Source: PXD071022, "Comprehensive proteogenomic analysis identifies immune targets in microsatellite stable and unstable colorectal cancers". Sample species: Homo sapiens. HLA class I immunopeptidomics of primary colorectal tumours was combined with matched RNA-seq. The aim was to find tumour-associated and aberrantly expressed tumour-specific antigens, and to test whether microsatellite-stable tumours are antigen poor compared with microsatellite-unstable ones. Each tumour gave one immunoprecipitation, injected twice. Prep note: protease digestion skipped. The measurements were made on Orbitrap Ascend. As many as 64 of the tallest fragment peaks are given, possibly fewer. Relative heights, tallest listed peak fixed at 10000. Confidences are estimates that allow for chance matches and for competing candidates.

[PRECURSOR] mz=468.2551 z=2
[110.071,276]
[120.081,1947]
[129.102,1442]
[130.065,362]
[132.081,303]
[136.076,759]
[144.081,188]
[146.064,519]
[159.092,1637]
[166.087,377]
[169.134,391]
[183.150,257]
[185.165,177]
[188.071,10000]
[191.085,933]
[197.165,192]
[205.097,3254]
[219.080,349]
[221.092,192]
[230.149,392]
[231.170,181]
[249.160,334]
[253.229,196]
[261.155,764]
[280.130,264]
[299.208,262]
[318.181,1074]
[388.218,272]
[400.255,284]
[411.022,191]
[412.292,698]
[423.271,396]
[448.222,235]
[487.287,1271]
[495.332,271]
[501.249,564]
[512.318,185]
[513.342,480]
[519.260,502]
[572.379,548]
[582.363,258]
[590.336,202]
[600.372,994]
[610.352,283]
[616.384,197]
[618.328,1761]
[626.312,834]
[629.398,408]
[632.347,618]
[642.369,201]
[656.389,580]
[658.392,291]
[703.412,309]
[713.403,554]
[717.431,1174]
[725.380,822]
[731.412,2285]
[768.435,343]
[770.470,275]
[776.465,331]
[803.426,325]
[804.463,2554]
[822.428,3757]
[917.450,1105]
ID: MSTKAVLW [99%]
Modifications: none
Theoretical neutral mass: 934.4946 Da
Intensity explained: 35%
Bonds covered: 7 of 7
Observed mass: 934.496 Da
Ions assigned: 159.092: immonium W, 191.085: a2, 205.097: y1, 219.080: b2, 299.208: internal KAV, 318.181: y2, 388.218: internal STKA, 400.255: internal TKAV, 412.292: internal KAVL, 448.222: b4, 501.249: b5-H2O, 519.260: b5, 590.336: a6, 616.384: y5, 618.328: b6, 713.403: b7-H2O, 717.431: y6, 731.412: b7, 804.463: y7